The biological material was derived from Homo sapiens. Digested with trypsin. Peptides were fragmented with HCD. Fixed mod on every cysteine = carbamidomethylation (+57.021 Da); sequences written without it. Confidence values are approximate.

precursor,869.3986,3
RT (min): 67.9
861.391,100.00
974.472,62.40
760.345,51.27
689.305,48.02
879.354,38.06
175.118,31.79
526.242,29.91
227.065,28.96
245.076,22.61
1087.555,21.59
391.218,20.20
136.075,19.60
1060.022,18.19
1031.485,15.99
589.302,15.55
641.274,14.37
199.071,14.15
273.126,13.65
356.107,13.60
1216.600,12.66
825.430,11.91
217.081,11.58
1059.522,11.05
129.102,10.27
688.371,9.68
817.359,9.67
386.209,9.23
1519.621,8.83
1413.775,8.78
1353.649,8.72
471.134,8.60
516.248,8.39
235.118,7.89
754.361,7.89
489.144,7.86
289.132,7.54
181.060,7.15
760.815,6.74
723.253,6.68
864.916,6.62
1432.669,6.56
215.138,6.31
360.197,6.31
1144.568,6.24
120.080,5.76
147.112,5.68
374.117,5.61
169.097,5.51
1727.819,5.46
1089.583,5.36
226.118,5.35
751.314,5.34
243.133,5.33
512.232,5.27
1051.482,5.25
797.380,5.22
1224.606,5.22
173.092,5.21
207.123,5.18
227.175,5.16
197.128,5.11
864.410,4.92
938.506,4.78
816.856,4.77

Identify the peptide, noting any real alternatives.
EDEDPHRPPTSEELLTAYGYMR - 99%

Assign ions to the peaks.
y_7 at 861.391 | y_8 at 974.472 | y_6 at 760.345 | y_5 at 689.305 | b_7 at 879.354 | y_1 at 175.118 | y_4 at 526.242 | b_2-18 at 227.065 | b_2 at 245.076 | y_9 at 1087.555 | int. PHR at 391.218 | imm. Y at 136.075 | y_18(2+) 13C at 1060.022 | int. PPTSEE at 641.274 | b_3-18 at 356.107 | y_10 at 1216.600 | a_2 at 217.081 | y_18(2+) at 1059.522 | b_13 at 1519.621 | b_4-18 at 471.134 | int. PH at 235.118 | b_4 at 489.144 | y_2-17 at 289.132 | b_6 at 723.253 | y_15(2+) 13C at 864.916 | y_12 at 1432.669 | int. LT at 215.138 | b_3 at 374.117 | y_15 at 1727.819 | b_13-18(2+) at 751.314 | int. EL at 243.133 | int. PPTSE at 512.232 | int. TA at 173.092 | int. PH-28 at 207.123 | int. LL at 227.175 | int. LT-18 at 197.128 | y_15(2+) at 864.410 | b_14(2+) at 816.856

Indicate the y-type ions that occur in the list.
y1, y4, y5, y6, y7, y8, y9, y10, y12, y15 and y18.

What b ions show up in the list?
b2, b3, b4, b6, b7, b13 and b14.

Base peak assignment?
That's y_7 at m/z 861.391, in other words the last 7 residues (TAYGYMR), charge 1+.

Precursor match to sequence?
Since the calculated m/z is 869.3991, the error works out to -0.6 ppm.